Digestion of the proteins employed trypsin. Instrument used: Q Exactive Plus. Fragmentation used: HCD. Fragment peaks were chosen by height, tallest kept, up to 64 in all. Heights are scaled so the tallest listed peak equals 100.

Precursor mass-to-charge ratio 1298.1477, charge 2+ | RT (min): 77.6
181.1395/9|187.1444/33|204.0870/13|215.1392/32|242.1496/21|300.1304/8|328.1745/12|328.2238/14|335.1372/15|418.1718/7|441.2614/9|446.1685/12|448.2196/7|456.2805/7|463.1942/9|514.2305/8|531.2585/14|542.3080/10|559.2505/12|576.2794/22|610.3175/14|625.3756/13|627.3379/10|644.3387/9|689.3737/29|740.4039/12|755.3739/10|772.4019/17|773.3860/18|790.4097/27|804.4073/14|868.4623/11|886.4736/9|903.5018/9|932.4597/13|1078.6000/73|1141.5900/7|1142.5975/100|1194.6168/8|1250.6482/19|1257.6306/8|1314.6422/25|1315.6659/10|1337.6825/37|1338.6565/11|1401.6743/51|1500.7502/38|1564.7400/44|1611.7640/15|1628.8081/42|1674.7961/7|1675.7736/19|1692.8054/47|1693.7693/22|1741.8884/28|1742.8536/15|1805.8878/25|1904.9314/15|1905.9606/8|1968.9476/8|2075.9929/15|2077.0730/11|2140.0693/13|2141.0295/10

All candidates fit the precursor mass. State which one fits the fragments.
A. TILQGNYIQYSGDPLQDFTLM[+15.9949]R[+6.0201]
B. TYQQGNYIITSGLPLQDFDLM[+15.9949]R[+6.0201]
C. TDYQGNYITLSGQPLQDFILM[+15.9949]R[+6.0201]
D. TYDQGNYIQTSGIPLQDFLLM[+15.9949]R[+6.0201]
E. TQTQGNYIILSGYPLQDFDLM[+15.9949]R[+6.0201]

Option A.

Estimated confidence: 99%
Peak annotations: 181.1395 = y1 +R[+6.0201], 328.1745 = y2 +M[+15.9949], 441.2614 = y3 +L, 542.3080 = y4 +T, 689.3737 = y5 +F, 804.4073 = y6 +D, 932.4597 = y7 +Q, 1142.5975 = y9 +PL, 1257.6306 = y10 +D, 1314.6422 = y11 +G, 1401.6743 = y12 +S, 1564.7400 = y13 +Y, 1692.8054 = y14 +Q, 1805.8878 = y15 +I, 1968.9476 = y16 +Y, 215.1392 = b2 +TI, 328.2238 = b3 +L, 456.2805 = b4 +Q, 627.3379 = b6 +GN, 790.4097 = b7 +Y, 903.5018 = b8 +I, 1194.6168 = b10 +QY, 1338.6565 = b12 +SG, 625.3756 = y5-64, 740.4039 = y6-64, 868.4623 = y7-64, 1078.6000 = y9-64, 1250.6482 = y11-64, 1337.6825 = y12-64, 1500.7502 = y13-64, 1628.8081 = y14-64, 1674.7961 = y14-18, 1675.7736 = y14-17, 1741.8884 = y15-64, 610.3175 = b6-17, 772.4019 = b7-18, 773.3860 = b7-17, 886.4736 = b8-17, 187.1444 = a2, 242.1496 = internal LQ, 300.1304 = internal QGN, 335.1372 = internal GNY, 448.2196 = internal GNYI, 463.1942 = internal QGNY